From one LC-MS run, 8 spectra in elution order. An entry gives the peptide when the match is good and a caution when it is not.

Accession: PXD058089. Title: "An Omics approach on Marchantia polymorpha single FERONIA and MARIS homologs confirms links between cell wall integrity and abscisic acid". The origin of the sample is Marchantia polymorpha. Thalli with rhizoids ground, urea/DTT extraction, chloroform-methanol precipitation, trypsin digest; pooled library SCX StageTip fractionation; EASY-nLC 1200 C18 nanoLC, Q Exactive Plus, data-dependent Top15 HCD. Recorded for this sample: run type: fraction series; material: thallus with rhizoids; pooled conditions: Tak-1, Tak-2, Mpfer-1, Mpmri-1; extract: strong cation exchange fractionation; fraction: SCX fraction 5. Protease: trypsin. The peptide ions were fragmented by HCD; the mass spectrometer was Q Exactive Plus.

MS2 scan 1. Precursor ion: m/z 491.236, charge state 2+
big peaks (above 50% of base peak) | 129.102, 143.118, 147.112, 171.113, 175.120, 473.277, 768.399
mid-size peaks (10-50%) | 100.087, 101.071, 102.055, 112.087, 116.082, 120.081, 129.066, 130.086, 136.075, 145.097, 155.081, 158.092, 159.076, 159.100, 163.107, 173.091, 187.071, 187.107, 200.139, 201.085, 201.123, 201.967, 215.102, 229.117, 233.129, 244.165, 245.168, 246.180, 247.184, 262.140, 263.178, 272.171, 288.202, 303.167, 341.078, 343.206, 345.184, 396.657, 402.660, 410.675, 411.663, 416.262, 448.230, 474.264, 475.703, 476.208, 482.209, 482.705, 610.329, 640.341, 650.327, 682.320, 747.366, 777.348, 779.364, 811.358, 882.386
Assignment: not identified

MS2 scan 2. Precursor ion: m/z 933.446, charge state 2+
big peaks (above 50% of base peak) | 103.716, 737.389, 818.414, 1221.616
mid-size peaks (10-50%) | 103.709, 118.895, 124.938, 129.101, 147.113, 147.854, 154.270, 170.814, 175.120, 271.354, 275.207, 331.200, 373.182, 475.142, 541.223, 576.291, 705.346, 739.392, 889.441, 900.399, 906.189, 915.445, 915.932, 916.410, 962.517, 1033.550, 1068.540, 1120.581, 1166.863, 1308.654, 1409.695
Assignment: no confident match

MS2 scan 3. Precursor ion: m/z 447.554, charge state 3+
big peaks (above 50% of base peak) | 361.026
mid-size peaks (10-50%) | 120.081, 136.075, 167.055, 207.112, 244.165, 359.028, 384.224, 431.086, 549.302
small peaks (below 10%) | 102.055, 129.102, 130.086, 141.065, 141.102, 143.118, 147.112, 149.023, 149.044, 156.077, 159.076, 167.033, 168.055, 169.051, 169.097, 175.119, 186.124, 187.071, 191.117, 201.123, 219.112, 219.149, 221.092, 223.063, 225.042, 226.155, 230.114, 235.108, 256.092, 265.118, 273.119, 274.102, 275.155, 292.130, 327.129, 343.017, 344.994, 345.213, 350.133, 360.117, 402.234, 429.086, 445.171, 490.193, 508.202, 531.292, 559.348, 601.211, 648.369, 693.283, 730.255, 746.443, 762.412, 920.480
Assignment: no reliable match

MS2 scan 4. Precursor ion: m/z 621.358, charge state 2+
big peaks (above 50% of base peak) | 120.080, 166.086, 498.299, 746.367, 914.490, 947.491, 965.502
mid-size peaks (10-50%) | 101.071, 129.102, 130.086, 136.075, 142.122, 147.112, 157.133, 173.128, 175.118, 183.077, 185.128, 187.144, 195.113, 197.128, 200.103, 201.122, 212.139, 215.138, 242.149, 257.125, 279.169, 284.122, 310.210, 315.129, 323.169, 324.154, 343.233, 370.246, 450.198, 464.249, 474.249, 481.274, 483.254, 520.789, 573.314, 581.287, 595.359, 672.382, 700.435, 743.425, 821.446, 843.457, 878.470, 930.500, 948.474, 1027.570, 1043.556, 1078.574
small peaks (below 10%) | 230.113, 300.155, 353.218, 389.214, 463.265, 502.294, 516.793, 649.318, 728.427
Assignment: LTIADVNTAPVK (prob. 0.95)
Formula: C55H96N14O18 | Share of listed intensity explained: 24% | Cleavages seen: 6 of 11 | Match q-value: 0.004
Annotation: 914.490: y9, 187.144: a2, 215.138: b2, 343.233: y3, 129.102: y1-H2O, 1027.570: y10, 843.457: y8, 147.112: y1, 1078.574: b11-NH3, 197.128: b2-H2O, 310.210: b3-H2O, 130.086: y1-NH3, 728.427: y7, 300.155: internal IAD
Probable second peptide in the scan: KLQQPPEGSIF (2+, m/z 622.34): 166.086: y1, 279.169: y2, 370.246: b3, 498.299: b4, 649.318: y6, 746.367: y7, 821.446: b7, 878.470: b8, 965.502: b9

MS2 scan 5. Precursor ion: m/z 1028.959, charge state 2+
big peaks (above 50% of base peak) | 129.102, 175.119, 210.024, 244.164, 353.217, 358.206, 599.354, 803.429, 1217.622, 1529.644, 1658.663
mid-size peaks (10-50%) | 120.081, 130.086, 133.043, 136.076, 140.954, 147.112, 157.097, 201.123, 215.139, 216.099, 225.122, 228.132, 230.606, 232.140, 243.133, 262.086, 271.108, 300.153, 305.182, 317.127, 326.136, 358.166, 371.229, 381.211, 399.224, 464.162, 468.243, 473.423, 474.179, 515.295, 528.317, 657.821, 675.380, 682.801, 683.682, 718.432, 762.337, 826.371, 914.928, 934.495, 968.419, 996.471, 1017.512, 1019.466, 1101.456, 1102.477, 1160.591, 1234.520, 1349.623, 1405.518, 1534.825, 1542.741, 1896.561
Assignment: no reliable match

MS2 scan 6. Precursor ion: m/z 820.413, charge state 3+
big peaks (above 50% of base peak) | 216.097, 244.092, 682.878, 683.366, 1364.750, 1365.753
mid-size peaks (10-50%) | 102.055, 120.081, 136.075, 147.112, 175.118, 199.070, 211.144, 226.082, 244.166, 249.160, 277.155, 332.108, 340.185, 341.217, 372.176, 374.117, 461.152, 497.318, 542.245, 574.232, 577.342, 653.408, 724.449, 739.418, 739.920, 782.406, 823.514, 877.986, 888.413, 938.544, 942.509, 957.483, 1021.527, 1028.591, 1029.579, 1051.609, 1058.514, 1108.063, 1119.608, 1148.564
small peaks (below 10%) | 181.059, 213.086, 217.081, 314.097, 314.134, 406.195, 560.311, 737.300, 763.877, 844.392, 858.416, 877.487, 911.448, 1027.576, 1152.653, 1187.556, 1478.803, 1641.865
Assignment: unassigned

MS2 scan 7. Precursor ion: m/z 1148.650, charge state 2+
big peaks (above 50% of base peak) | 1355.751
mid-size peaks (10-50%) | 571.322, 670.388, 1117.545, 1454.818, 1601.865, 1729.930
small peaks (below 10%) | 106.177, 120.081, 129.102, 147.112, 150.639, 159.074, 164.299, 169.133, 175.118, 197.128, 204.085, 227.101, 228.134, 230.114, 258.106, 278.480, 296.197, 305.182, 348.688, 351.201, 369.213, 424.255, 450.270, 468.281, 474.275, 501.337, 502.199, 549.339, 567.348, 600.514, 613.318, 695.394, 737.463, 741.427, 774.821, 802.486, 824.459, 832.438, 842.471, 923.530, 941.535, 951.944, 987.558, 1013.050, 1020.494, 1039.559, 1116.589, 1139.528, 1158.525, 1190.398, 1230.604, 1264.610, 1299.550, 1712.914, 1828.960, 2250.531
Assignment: VTAPVVQFVPAAENATTVQILK (prob. 0.90)
Formula: C105H174N26O31 | Share of listed intensity explained: 63% | Cleavages seen: 8 of 21 | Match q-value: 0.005
Annotation: 1355.751: y13, 1454.818: y14, 571.322: internal PVVQF, 670.388: internal PVVQFV, 1729.930: y16, 1601.865: y15, 296.197: internal PVV, 842.471: b8, 197.128: internal PV, 169.133: internal PV-CO, 424.255: internal PVVQ, 1712.914: y16-NH3, 824.459: b8-H2O, 501.337: y4, 549.339: b6-H2O, 468.281: b5, 923.530: b9-H2O, 450.270: b5-H2O, 129.102: y1-H2O, 941.535: b9, 228.134: internal VQ, 147.112: y1, 120.081: immonium F, 351.201: b4-H2O, 567.348: b6, 369.213: b4

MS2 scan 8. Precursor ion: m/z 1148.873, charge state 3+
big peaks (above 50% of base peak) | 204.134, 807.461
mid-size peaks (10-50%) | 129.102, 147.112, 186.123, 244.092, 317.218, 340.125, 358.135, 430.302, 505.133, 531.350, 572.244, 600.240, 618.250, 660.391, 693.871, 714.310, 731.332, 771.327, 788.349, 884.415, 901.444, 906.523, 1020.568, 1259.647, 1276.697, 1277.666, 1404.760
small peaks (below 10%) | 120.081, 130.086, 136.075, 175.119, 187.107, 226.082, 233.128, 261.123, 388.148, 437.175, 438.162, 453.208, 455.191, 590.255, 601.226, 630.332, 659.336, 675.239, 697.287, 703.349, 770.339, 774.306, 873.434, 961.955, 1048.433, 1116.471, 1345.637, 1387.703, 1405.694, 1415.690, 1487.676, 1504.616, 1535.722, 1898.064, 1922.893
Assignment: no peptide assigned